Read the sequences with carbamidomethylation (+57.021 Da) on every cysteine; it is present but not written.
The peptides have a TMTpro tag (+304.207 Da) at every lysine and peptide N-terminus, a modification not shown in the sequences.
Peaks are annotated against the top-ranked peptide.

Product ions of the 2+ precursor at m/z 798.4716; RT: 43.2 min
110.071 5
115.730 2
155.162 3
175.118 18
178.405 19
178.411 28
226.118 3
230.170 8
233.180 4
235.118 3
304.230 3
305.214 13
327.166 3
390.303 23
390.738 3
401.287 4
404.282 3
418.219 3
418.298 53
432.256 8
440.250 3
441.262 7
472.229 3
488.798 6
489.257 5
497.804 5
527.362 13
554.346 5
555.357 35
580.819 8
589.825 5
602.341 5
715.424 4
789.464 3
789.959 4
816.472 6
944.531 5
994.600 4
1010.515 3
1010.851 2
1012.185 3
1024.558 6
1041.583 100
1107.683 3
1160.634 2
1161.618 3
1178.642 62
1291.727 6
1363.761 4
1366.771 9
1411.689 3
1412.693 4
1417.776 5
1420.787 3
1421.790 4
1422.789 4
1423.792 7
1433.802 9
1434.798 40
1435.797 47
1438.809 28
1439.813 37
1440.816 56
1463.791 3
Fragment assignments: 1041.583: y9, 1178.642: y10, 418.298: b1, 555.357: b2, 390.303: a1, 175.118: y1, 527.362: a2, 305.214: tag ion, 432.256: b5-H2O++, 580.819: y10-H2O++, 441.262: b5++, 816.472: y7, 488.798: b6-H2O++, 1024.558: y9-NH3, 554.346: b7++, 602.341: y5, 497.804: b6++, 489.257: y4, 944.531: y8, 589.825: y10++, 110.071: H immonium, 715.424: y6, 789.959: precursor-NH3++, 994.600: b6, 440.250: internal PQTI, 1107.683: b7, 789.464: precursor-H2O++, 1161.618: y10-NH3, 327.166: internal PQT, 472.229: y4-NH3, 226.118: internal PQ, 418.219: y3, 235.118: internal HP, 1160.634: y10-H2O
Proposed peptide: IHPQTIIAGWR (prob. 0.99)
Mods: only the fixed ones
Mass error: +1.1 ppm
Explained intensity: 55%
Bonds covered: 9 of 10
Protein match: T-complex protein 1 subunit beta (CCT2, P78371)
Protein positions: 121-131
Species: Homo sapiens
Neutral mass: 1594.929 Da

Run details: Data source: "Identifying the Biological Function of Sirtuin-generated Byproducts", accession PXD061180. Sample: Homo sapiens. Sample conditions: strain: HCT116; material: cell lysate; extract: soluble fraction after 48-58 °C heat gradient; multiplexed treatments: water control, O-acetyl-ADP-ribose, ADP-ribose, nicotinamide, NAD, AMP (1 mM each). Proteins were cut into peptides with trypsin. The fragmentation method was HCD, and the measurements were made on Orbitrap Fusion Lumos.